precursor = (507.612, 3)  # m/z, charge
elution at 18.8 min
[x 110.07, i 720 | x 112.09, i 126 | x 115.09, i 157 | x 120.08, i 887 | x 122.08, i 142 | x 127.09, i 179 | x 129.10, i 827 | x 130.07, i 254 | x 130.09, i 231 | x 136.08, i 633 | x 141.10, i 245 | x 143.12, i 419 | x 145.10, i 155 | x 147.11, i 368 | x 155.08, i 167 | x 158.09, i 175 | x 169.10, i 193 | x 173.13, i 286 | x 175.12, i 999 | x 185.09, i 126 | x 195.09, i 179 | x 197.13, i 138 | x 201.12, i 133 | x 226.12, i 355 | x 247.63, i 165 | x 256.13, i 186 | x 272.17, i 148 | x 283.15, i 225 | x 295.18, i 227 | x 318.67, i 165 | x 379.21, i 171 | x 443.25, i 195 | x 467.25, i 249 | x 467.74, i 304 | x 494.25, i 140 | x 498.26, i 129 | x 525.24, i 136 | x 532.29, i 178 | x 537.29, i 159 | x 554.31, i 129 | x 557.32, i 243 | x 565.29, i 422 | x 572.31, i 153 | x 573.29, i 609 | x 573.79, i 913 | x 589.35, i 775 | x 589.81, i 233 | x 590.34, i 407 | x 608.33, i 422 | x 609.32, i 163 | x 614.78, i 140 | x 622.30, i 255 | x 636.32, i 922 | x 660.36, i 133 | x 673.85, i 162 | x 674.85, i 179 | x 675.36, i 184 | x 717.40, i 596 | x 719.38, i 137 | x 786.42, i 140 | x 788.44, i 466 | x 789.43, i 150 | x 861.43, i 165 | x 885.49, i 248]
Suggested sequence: RHEAAAPAGAPLGFR (prob. 0.99)
Modified residues: none | Chemical formula: C67H105N23O18 | Matched intensity: 48% | Precursor neutral mass: 1519.814 Da | Order not shown by the fragments: R1-A4, P11-L12, G13-F14
Peak labels:
110.07  immonium H
120.08  immonium F
141.10  internal AP-CO
158.09  y1-NH3+
169.10  internal AP
175.12  y1+
226.12  internal PAG
247.63  b4++
283.15  b5++
295.18  y5++
318.67  b6++
379.21  y3+
443.25  y9++
494.25  b4+
537.29  a5+
565.29  b5+
589.35  y5+
608.33  a6+
636.32  b6+
673.85  b14++
717.40  y7+
788.44  y8+
861.43  b9+
885.49  y9+

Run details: The sample material stems from Homo sapiens. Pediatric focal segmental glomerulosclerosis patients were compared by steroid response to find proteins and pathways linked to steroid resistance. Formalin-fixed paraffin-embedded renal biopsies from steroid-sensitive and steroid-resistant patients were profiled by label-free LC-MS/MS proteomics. Sample details: material: kidney biopsy, formalin-fixed paraffin-embedded; clinical group: focal segmental glomerulosclerosis (children). Peptides were produced with trypsin as the protease. Fragmentation: HCD; instrument: Q Exactive HF.